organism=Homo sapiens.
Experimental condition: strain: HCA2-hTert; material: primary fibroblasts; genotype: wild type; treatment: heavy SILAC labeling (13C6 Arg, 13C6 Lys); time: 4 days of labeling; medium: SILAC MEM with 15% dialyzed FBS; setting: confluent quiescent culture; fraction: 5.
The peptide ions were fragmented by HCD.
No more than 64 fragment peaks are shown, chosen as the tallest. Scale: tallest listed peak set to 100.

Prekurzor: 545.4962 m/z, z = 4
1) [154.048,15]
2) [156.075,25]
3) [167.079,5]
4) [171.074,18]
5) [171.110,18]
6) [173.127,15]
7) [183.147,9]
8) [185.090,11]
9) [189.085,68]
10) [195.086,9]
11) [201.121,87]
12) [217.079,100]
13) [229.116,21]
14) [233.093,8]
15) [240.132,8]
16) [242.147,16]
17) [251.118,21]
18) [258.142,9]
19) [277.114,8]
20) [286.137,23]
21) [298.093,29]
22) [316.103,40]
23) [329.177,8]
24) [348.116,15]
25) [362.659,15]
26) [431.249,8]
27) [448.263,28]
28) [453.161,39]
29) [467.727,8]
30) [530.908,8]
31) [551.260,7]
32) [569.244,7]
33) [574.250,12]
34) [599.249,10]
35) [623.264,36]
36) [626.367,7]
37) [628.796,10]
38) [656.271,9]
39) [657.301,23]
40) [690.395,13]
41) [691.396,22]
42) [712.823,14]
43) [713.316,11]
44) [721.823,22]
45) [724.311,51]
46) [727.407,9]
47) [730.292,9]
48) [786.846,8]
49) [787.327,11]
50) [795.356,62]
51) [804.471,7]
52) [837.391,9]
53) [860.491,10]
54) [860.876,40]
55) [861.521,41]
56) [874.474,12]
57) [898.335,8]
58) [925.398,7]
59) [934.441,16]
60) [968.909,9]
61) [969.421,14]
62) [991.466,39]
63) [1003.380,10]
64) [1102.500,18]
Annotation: 156.075 [y1], 316.103 [y2], 453.161 [y3], 623.264 [y5], 724.311 [y6], 362.659 [y6 2+], 837.391 [y7], 934.441 [y8], 467.727 [y8 2+], 991.466 [y9], 628.796 [y11 2+], 657.301 [y12 2+], 721.823 [y13 2+], 795.356 [y14 2+], 860.876 [y15 2+], 574.250 [y15 3+], 925.398 [y16 2+], 968.909 [y17 2+], 242.147 [b3], 329.177 [b4], 298.093 [y2-H2O], 1102.500 [y10-NH3], 551.260 [y10-H2O 2+], 712.823 [y13-H2O 2+], 713.316 [y13-NH3 2+], 786.846 [y14-NH3 2+], 171.110 [int(GI)], 173.127 [int(IS-CO)], 189.085 [int(SE-CO)], 195.086 [int(GH)], 201.121 [int(IS)], 217.079 [int(SE)], 240.132 [int(GIS-H2O)], 258.142 [int(GIS)], 277.114 [int(FE)], 348.116 [int(SEM)]
Peptide call: AGISEMFEGHQGPITGIHC[Carbamidomethyl]H via the M+1 peak
Reliability: 0.90
Chemical formula: C93H140N28O29S2 | Bonds covered: 15 of 19 | Protein match: Cytoplasmic dynein 1 intermediate chain 2 (DYNC1I2, Q13409) | Observed mass: 2177.956 Da (M+1 peak)